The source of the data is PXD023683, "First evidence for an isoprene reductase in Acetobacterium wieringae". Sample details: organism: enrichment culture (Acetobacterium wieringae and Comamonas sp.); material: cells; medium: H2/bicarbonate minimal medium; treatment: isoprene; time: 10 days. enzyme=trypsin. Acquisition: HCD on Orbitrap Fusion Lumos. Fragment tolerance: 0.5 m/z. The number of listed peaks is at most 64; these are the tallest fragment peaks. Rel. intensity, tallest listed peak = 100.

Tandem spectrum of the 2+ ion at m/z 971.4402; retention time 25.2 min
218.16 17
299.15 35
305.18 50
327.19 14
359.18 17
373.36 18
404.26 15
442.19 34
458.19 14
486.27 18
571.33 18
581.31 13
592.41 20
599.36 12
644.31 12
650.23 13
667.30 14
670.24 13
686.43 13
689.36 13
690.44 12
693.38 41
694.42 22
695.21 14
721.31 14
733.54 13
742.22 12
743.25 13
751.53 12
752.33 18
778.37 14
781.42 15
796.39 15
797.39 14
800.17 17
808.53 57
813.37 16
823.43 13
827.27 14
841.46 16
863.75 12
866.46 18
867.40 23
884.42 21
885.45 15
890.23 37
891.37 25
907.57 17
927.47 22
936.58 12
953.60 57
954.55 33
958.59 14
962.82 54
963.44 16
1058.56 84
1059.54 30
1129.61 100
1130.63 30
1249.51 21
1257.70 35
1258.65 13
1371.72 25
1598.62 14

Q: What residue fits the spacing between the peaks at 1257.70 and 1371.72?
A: The difference is 114.02, which corresponds to asparagine (N), residue mass 114.04.

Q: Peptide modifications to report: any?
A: No, there is none to report.

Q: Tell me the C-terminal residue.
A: Lysine (K)

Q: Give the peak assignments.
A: y2 (218.16); y3 (305.18); y4 (404.26); y6 (592.41); y7 (693.38); y8 (808.53); y10 (1058.56); y11 (1129.61); y12 (1257.70); y13 (1371.72); y13++ (686.43); y16++ (890.23); b2 (327.19); b3 (442.19); b4 (571.33); b6 (813.37); b7 (884.42); b10 (1249.51); b5-H2O (667.30); b6-NH3 (796.39); b7-H2O (866.46); b7-NH3 (867.40); a2 (299.15); y9++ or b8++ (486.27); precursor-H2O++ (962.82); y7 iso1 (694.42); y10 iso1 (1059.54); y11 iso1 (1130.63); y12 iso1 (1258.65)

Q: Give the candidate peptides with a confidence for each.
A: YYDENKASYDTSTVSAK, probability 99%

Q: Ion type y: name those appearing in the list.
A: y2, y3, y4, y6, y7, y8, y10, y11, y12, y13 and y16.